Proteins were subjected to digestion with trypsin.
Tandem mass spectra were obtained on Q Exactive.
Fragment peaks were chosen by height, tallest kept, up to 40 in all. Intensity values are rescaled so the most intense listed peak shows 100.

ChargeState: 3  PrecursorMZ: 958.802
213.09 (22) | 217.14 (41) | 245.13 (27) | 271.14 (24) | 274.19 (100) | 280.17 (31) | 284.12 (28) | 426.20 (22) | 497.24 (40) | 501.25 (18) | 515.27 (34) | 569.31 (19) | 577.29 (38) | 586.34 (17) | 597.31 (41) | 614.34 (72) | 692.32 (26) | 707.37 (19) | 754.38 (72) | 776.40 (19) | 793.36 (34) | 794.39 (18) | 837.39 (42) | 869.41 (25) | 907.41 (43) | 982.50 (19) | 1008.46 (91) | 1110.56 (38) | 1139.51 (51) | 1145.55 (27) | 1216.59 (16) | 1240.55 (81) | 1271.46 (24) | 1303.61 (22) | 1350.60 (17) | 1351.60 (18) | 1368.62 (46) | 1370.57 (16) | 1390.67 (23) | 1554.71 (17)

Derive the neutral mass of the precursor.
From (m/z − 1.00728) × 3 we get 2873.384 Da.

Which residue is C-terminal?
R, arginine.

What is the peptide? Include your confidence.
IMVGNVPVGGDAPISVQTMTNTDTSDVR 99%

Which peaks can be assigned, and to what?
217.14 [a2], 245.13 [b2], 271.14 [internal VGN], 274.19 [y2], 284.12 [internal DAP], 426.20 [internal PVGGD], 497.24 [internal PVGGDA], 515.27 [b5], 577.29 [y5], 586.34 [a6], 597.31 [b6-NH3], 614.34 [b6], 692.32 [y6], 793.36 [y7], 907.41 [y8], 1008.46 [y9], 1110.56 [b12], 1139.51 [y10], 1240.55 [y11], 1350.60 [y12-H2O], 1351.60 [y12-H2O isotope], 1368.62 [y12], 1554.71 [y14]
Likely co-fragmented peptide: LMPDASSAYIDPFYAEK, charge 2, m/z 959.45; its peaks: 754.38 [y6], 869.41 [y7], 982.50 [y8], 1145.55 [y9], 1216.59 [y10]